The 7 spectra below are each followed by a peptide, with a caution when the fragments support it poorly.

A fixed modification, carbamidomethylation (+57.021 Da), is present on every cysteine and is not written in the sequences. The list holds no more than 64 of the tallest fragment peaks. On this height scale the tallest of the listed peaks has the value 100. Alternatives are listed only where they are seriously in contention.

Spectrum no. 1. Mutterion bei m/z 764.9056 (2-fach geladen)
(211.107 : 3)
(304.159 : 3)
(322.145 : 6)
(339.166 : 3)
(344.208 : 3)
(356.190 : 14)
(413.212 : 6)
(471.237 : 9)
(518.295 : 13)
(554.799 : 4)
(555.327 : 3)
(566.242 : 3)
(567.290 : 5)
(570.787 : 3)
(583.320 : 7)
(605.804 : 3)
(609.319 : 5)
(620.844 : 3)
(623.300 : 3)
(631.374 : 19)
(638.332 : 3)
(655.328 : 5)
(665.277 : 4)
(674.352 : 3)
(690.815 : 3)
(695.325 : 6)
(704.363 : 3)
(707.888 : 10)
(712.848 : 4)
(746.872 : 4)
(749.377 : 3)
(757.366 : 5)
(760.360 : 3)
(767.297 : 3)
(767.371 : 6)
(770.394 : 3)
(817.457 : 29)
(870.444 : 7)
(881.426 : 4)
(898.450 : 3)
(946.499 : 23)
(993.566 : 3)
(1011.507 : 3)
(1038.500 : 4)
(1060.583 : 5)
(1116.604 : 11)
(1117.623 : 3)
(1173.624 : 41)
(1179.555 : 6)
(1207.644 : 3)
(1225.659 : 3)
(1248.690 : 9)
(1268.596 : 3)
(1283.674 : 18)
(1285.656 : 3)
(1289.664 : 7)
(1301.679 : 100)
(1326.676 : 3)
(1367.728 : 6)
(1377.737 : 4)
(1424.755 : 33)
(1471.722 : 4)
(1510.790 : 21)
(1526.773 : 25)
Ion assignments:
304.16,y2
518.30,y3
631.37,y4
817.46,y5
946.50,y6
1116.60,y8
1173.62,y9
1301.68,y10
707.89,y11++
356.19,b3
413.21,b4
583.32,b6
898.45,b8
1011.51,b9
1225.66,b10
1283.67,y10-H2O
211.11,b2-NH3
339.17,b3-NH3
695.33,b7-NH3
881.43,b8-NH3
1207.64,b10-H2O
555.33,a6
870.44,a8
Proposed sequence: NIQGGLEWLK[hydroxyisobutyryl]ER
Confidence: 90%
Backbone bonds with an ion: 9 of 11; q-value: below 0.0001; Species: Mus musculus; Residues the ladder does not order: G5-L6, E11-R12

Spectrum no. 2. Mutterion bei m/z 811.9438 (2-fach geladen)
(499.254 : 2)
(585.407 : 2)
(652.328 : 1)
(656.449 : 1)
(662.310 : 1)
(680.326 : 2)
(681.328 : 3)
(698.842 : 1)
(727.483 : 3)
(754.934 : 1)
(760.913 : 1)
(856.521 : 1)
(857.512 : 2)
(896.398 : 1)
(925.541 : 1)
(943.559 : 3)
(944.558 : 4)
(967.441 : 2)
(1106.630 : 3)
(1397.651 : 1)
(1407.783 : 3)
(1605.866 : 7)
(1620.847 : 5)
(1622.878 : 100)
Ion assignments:
585.41,y5
656.45,y6
727.48,y7
856.52,y8
943.56,y9
1106.63,y10
1407.78,y12
680.33,b5
896.40,b7
967.44,b8
925.54,y9-H2O
499.25,b4-H2O
662.31,b5-H2O
652.33,a5
1622.88,precursor
Proposed sequence: SQSK[hydroxyisobutyryl]YSEAAALLIR
Confidence: 75%

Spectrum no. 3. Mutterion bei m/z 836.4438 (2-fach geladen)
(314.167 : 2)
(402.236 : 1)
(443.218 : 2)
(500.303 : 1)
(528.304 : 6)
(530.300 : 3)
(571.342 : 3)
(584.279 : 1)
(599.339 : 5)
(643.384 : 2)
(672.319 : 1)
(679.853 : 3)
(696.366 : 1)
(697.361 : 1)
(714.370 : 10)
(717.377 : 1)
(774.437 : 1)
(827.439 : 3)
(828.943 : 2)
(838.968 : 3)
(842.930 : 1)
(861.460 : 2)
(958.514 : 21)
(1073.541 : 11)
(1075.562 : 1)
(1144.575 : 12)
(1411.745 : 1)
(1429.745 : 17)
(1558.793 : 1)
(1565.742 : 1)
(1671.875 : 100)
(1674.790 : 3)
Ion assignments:
530.30,y4
643.38,y5
774.44,y6
861.46,y7
958.51,y8
1073.54,y9
1144.58,y10
679.85,y11++
1429.75,y12
1558.79,y13
314.17,b3
528.30,b4
599.34,b5
714.37,b6
1411.75,y12-H2O
696.37,b6-H2O
500.30,a4
571.34,a5
827.44,precursor-H2O++
1671.88,precursor
Proposed sequence: LEAK[hydroxyisobutyryl]ADPSMLQNLR
Confidence: 90%
Backbone bonds with an ion: 10 of 13; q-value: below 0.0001; Species: Mus musculus; Residues the ladder does not order: Q11-R14

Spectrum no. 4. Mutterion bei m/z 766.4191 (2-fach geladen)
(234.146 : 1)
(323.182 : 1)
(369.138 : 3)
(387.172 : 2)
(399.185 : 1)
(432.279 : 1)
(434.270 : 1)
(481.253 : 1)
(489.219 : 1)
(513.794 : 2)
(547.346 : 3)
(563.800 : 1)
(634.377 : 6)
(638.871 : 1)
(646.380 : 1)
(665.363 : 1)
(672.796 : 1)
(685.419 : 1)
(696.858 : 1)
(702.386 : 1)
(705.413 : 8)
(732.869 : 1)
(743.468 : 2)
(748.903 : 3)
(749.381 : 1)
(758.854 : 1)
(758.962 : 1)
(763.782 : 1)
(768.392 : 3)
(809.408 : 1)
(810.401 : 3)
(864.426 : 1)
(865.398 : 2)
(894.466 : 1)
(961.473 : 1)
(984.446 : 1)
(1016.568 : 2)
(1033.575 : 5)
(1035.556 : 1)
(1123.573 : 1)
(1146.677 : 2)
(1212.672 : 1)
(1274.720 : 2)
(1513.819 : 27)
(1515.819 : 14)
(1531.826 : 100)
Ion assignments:
234.15,y2
547.35,y5
634.38,y6
705.41,y7
1033.58,y9
1146.68,y10
1274.72,y11
702.39,y12++
1016.57,y9-NH3
369.14,b3-NH3
809.41,b6-H2O
810.40,b6-NH3
1531.83,precursor
Proposed sequence: QEQLNK[hydroxyisobutyryl]ASLLSSK
Confidence: 90%
Backbone bonds with an ion: 8 of 12; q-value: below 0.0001; Species: Mus musculus; Residues the ladder does not order: N5-K6, L9-S11, S12-K13

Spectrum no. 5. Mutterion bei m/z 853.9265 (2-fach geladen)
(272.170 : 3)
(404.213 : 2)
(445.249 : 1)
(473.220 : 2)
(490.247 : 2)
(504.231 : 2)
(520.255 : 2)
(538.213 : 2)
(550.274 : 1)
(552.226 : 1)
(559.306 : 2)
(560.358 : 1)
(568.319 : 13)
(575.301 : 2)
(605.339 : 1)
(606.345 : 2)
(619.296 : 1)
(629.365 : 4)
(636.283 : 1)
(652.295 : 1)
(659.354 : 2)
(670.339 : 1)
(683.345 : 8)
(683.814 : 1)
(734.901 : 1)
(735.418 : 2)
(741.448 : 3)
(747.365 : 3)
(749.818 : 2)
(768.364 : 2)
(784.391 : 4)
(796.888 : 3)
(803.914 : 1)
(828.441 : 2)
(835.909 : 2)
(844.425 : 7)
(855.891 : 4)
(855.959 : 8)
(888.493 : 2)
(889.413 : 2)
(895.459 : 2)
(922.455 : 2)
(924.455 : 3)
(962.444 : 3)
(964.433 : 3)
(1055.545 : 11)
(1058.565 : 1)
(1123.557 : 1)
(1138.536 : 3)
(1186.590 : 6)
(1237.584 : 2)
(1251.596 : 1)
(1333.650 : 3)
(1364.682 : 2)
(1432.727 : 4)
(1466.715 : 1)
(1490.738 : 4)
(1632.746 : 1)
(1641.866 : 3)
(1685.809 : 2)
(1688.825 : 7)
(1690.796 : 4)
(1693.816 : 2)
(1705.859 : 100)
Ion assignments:
272.17,y2
568.32,y5
683.35,y6
784.39,y7
1055.55,y9
1186.59,y10
1333.65,y11
1432.73,y12
796.89,y13++
520.26,b4
922.46,b7
1138.54,b9
844.43,precursor-H2O++
538.21,internal CVFM
Proposed sequence: LCVFMGK[hydroxyisobutyryl]TDPQAPR at M+1
Confidence: 90%
Backbone bonds with an ion: 9 of 13; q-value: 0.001; Residues the ladder does not order: G6-K7, P10-A12, P13-R14

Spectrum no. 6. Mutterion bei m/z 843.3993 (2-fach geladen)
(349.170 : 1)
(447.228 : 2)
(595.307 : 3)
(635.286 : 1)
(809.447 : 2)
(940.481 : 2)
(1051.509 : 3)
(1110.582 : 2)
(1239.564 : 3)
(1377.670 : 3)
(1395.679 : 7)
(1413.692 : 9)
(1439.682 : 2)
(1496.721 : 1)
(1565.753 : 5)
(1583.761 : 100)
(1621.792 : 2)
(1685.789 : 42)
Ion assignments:
1051.51,y11
1239.56,y13
1439.68,y14
447.23,b3
635.29,b5
1685.79,precursor
Proposed sequence: M[Oxidation]VK[Lactyl]GMGGAMDLVSSSK
Confidence: 40%

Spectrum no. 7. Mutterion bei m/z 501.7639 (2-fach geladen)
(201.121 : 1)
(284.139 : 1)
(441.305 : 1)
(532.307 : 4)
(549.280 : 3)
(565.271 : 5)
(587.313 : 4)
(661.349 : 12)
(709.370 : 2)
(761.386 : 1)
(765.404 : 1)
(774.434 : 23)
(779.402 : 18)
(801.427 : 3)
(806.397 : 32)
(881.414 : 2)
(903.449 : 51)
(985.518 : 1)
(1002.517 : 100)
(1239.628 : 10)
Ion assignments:
549.28,y3
806.40,y5
903.45,y6
1002.52,precursor
Proposed sequence: VPWAK[hydroxyisobutyryl]CR
Confidence: 90%
Backbone bonds with an ion: 3 of 6; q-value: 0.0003; Species: Mus musculus; Residues the ladder does not order: W3-A4, K5-R7

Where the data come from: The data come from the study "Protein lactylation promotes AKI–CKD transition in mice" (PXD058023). Sample from Mus musculus. Protease for the digest: trypsin. These spectra were measured on timsTOF Pro. Fragment peaks have been charge-reduced to 1+ wherever their charge could be determined.